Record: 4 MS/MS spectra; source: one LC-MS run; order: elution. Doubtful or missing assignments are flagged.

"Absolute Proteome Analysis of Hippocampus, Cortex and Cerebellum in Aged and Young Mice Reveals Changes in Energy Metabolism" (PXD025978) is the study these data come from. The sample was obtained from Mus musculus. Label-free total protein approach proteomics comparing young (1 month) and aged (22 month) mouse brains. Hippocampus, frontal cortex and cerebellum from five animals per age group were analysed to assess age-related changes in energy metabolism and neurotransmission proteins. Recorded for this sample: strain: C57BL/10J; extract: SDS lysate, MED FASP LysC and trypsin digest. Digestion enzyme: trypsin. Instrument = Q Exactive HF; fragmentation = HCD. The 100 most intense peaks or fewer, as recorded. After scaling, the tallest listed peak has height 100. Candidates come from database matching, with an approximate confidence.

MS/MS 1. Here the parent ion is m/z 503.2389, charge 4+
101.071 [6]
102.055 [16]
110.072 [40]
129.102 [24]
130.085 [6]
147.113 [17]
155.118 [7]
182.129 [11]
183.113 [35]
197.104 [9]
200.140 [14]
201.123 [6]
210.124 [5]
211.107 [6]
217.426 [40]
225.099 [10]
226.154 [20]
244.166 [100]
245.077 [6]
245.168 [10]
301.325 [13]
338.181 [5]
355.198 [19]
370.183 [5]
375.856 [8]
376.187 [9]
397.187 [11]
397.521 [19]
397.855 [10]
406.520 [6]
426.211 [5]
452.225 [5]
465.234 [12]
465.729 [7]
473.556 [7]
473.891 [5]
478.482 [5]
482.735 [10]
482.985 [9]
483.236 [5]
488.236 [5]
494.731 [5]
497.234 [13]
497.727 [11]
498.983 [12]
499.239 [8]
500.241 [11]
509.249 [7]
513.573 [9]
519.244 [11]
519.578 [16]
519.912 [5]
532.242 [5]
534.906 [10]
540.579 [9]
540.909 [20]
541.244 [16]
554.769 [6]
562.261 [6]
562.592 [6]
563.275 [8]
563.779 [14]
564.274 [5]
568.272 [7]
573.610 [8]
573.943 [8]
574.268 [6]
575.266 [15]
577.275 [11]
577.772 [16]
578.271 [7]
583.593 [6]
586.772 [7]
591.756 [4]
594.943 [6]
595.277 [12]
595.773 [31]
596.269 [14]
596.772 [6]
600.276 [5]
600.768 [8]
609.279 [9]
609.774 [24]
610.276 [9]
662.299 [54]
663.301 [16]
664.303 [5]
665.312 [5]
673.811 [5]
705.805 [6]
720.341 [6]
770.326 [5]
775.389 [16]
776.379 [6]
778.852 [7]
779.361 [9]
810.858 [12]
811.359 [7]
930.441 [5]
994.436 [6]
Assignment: QVEVRM[Oxidation]HDSHLSSDEPK, 99%
Calculated monoisotopic mass: 2008.9273 Da
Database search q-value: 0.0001
Marked peaks: 244.166: y2+, 662.299: y6+, 110.072: Imm-H, 609.774: b10-NH3++, 129.102: y1-H2O+, 226.154: y2-H2O+, 355.198: y3-H2O+, 147.113: y1+, 663.301: y6+ 13C, 775.389: y7+, 102.055: Imm-E, 575.266: y5+, 200.140: a2+, 497.234: b8-H2O++, 595.277: y15+++ 13C, 810.858: b14-NH3++, 498.983: precursor-NH3++++, 497.727: b8-NH3++, 500.241: y9++, 245.168: y2+ 13C, 609.279: b10-H2O++, 610.276: b10-NH3++ 13C, 499.239: precursor-NH3++++ 13C, 811.359: b14-NH3++ 13C, 130.085: y1-NH3+, 994.436: b8-NH3+, 101.071: a1+, 594.943: y15+++, 211.107: b2-NH3+, 338.181: internal SHL, 488.236: y4+, 210.124: b2-H2O+, 664.303: y6+ 13C2

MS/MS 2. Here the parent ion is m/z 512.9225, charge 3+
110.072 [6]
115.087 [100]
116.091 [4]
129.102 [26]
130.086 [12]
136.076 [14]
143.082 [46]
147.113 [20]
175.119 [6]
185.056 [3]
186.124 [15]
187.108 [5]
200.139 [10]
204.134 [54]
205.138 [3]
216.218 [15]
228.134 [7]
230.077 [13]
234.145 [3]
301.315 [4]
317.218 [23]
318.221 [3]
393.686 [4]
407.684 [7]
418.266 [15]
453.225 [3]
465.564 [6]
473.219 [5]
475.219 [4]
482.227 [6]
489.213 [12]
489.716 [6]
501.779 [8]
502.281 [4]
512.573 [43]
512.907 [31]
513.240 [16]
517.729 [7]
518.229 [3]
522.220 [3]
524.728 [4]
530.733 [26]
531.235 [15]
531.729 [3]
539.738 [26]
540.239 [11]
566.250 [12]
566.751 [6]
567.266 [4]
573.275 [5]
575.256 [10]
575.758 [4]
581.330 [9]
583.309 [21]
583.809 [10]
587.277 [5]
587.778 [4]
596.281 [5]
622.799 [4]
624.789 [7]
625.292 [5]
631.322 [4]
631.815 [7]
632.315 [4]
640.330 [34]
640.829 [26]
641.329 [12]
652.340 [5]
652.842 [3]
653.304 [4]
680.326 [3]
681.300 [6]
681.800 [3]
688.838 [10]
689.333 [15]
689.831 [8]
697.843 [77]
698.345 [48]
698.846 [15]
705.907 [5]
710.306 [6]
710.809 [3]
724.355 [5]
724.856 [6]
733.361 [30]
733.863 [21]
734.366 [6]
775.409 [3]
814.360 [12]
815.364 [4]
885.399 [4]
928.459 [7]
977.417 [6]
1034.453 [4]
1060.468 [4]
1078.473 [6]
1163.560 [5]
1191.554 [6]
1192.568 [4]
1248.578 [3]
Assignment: unassigned

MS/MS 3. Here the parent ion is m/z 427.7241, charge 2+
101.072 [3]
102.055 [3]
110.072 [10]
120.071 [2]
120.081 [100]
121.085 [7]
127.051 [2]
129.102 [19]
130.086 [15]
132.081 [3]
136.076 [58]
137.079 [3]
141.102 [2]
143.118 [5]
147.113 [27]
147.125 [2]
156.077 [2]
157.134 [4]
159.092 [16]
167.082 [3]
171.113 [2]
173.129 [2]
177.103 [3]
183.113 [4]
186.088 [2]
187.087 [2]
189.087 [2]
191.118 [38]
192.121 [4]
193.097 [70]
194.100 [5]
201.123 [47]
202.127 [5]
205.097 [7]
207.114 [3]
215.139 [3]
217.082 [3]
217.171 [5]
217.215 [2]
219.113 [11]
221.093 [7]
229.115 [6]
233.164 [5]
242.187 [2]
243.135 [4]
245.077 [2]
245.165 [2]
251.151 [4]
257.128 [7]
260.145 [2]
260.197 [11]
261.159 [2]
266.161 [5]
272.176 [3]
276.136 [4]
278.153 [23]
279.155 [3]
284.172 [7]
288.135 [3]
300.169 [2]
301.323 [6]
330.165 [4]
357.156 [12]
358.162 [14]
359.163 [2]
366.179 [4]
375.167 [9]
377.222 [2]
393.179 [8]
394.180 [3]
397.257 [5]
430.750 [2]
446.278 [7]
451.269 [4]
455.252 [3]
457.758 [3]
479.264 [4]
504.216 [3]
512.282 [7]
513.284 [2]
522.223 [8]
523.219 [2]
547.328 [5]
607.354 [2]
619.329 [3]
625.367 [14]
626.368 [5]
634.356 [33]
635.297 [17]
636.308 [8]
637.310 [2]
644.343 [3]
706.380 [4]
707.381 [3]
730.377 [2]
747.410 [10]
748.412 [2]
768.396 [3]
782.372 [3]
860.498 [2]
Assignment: GYSTWLK, 70%
Marked peaks: 193.097: a2+, 136.076: Imm-Y, 634.356: y5+, 147.113: y1+, 129.102: y1-H2O+, 159.092: Imm-W, 130.086: y1-NH3+, 357.156: internal STW-H2O, 260.197: y2+, 375.167: internal STW, 446.278: y3+, 221.093: b2+, 194.100: a2+ 13C, 547.328: y4+, 137.079: Imm-Y 13C, 242.187: y2-H2O+

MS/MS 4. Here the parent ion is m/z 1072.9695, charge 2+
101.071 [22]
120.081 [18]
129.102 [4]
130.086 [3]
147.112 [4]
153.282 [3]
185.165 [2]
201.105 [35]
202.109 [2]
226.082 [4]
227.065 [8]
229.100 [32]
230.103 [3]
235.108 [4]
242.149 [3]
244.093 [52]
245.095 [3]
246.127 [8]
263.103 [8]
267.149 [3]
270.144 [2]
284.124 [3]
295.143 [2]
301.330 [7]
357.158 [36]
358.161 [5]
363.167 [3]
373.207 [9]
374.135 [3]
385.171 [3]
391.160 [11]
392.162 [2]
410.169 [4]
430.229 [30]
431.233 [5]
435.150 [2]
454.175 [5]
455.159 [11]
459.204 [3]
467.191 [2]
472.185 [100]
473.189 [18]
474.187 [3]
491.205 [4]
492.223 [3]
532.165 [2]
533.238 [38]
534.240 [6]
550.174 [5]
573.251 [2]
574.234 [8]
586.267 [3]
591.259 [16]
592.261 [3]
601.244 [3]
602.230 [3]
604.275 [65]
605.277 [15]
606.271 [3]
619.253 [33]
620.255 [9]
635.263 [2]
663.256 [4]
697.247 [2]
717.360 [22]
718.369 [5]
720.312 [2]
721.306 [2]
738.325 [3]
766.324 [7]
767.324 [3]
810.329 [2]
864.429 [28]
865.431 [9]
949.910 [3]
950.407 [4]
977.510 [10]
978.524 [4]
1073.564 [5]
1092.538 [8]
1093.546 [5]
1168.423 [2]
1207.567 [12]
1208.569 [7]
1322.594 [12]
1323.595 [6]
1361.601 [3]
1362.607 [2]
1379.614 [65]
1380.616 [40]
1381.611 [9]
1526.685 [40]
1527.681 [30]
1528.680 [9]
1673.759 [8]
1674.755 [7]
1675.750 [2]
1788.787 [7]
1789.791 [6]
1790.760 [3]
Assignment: not identified